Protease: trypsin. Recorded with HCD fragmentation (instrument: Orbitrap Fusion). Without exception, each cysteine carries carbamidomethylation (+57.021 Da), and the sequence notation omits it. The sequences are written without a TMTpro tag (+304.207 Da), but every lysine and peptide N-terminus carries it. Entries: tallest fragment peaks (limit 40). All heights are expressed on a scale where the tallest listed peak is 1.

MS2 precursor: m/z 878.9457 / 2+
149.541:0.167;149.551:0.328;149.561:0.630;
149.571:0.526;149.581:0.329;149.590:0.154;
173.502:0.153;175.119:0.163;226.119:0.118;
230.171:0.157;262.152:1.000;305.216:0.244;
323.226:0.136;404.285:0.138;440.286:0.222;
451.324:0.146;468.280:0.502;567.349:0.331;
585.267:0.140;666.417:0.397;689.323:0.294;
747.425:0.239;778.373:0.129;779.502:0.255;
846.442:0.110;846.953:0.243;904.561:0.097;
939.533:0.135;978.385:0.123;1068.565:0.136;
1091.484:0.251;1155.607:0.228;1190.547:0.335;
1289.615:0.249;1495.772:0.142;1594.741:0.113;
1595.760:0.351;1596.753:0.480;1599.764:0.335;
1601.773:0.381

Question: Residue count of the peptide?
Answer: 12 amino acid residues.

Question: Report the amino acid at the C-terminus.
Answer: Arginine [R].

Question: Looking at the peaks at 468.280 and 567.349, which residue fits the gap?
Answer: A residue mass of 99.068, that of valine (V), matches the observed gap of 99.069.

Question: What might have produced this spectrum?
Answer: YVVLCESPQDSR [secure]

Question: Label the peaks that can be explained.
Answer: y2 = 262.152, b1 = 468.280, b3 = 666.417, y10 = 1190.547, b2 = 567.349, y6 = 689.323, b4 = 779.502, y9 = 1091.484, y11 = 1289.615, intact tag = 305.216, b7 = 1155.607, a1 = 440.286, y1 = 175.119, y5-NH3 = 585.267, b6 = 1068.565, b5 = 939.533, int PQ = 226.119

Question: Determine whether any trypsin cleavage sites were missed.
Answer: Missed sites: 0.

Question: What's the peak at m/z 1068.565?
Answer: Identity of m/z 1068.565: b6 - the first 6 residues (YVVLCE), charge 1+.

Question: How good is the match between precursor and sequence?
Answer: The error is -1.0 ppm, given a calculated m/z of 878.9466.